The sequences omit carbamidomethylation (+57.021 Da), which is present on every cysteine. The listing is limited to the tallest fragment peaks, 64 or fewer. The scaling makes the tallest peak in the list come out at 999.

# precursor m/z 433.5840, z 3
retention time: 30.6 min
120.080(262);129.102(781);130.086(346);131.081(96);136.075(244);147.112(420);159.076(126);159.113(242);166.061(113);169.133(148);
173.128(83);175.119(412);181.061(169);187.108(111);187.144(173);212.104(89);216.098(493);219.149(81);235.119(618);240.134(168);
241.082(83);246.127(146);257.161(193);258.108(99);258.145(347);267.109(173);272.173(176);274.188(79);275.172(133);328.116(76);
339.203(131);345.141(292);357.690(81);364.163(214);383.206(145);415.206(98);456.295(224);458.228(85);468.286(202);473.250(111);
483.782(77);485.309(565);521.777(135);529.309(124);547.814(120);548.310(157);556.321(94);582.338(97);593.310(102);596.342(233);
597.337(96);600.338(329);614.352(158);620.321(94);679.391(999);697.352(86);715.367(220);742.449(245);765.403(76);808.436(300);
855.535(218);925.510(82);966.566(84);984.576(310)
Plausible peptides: {"VSQELKEPLQK": 0.99}
Monoisotopic mass: 1297.7242 Da
Share of listed intensity explained: 44%
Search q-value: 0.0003
From protein: Bcl-2-like protein 13 isoform X1 (BCL2L13, A0A6J2D5R6)
Residues: 105-115
Taxon: Zalophus californianus
Precursor neutral mass: 1297.730 Da
Stretches of unproven order: P8-L9
Annotation: 129.102 = y1-H2O; 130.086 = y1-NH3; 147.112 = y1; 159.113 = a2; 187.108 = b2; 257.161 = y2-H2O; 258.145 = y2-NH3; 275.172 = y2; 339.203 = internal-PLQ; 345.141 = internal-SQE; 458.228 = internal-SQEL; 468.286 = y4-NH3; 483.782 = y8-H2O²⁺; 485.309 = y4; 547.814 = y9-H2O²⁺; 548.310 = y9-NH3²⁺; 596.342 = y5-H2O; 600.338 = y10²⁺; 614.352 = y5; 742.449 = y6; 855.535 = y7; 966.566 = y8-H2O; 984.576 = y8

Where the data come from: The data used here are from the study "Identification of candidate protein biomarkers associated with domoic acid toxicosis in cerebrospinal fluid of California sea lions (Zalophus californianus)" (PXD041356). Species sampled: Zalophus californianus. Proteomics of cerebrospinal fluid from stranded California sea lions to find candidate biomarkers of domoic acid toxicosis. Animals were grouped as acute toxicosis (n=8), chronic toxicosis (n=19) or no toxicosis (n=13), with 40 post-mortem CSF samples analysed label-free. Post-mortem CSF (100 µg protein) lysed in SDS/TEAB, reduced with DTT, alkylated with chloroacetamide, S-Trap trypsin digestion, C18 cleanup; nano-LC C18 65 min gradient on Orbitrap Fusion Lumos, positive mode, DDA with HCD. Digestion of the proteins employed trypsin. Instrument: Orbitrap Fusion Lumos.